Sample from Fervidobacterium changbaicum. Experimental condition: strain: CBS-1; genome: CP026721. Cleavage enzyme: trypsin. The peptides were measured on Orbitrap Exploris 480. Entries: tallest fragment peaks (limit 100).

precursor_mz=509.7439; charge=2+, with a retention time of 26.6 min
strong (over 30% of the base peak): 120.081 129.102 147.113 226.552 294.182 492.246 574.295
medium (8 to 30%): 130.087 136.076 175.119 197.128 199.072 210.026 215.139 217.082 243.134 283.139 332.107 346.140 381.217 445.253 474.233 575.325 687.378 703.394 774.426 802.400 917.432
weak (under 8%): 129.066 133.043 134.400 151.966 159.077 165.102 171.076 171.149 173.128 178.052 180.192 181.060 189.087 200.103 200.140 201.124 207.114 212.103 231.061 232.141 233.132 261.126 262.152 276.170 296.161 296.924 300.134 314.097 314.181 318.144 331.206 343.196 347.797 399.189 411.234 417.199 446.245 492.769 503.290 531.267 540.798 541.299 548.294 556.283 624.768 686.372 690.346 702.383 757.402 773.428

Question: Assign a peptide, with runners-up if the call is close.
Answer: TN[Deamidated]DIENVGR
Match probability: 0.99

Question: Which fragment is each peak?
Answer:
574.295,y5
687.378,y6
175.119,y1
217.082,b2
445.253,y4
802.400,y7
917.432,y8
199.072,b2-H2O
332.107,b3
232.141,y2
556.283,y5-H2O
331.206,y3
314.097,b3-H2O
189.087,a2
314.181,y3-NH3

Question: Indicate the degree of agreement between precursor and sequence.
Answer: Theoretical m/z = 509.7436, thus error = +0.5 ppm.

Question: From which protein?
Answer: Alanine--tRNA ligase (alaS, A0AAE5XBR6), residues 71 to 79.